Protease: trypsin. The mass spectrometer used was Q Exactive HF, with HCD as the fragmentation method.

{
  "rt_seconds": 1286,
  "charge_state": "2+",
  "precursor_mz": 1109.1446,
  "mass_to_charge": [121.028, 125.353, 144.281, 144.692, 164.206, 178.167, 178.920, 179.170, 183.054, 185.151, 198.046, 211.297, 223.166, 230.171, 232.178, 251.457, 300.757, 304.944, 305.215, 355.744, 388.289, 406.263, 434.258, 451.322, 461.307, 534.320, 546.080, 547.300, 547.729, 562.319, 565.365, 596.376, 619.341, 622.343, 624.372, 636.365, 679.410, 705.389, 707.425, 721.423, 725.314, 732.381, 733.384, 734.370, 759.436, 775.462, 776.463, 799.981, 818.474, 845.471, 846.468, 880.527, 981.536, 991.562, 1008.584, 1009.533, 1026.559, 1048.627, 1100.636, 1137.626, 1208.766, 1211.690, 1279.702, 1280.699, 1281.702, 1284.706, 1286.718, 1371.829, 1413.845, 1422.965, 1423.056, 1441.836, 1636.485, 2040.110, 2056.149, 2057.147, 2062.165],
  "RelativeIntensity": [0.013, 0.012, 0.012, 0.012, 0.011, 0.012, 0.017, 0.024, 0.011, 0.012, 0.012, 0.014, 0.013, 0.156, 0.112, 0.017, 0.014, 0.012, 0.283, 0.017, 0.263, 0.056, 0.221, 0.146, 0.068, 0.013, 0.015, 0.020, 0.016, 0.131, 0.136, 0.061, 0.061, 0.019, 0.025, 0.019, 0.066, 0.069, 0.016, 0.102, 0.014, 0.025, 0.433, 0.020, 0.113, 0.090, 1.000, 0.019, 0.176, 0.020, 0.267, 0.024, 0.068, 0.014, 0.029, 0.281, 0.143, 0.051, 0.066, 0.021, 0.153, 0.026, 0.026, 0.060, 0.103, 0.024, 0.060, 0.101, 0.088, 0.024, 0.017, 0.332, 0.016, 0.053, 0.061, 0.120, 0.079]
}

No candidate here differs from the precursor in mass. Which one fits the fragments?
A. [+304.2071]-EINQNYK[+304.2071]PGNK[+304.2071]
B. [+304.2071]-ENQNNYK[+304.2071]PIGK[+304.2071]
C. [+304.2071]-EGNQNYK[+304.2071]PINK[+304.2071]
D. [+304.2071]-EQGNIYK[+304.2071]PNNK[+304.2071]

Candidate D.

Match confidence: fairly high
Peak annotations: 305.215: whole tag; 406.263: a1; 434.258: b1; 451.322: y1; 534.320: a2; 562.319: b2; 565.365: y2; 596.376: y5-NH3++; 619.341: b3; 679.410: y3; 705.389: a4; 721.423: b7++; 733.384: b4; 759.436: y4-NH3; 776.463: y4; 799.981: y8++; 818.474: a5; 846.468: b5; 981.536: a6; 1009.533: b6; 1100.636: p-NH3++; 1208.766: y5; 1371.829: y6; 1413.845: a7; 1441.836: b7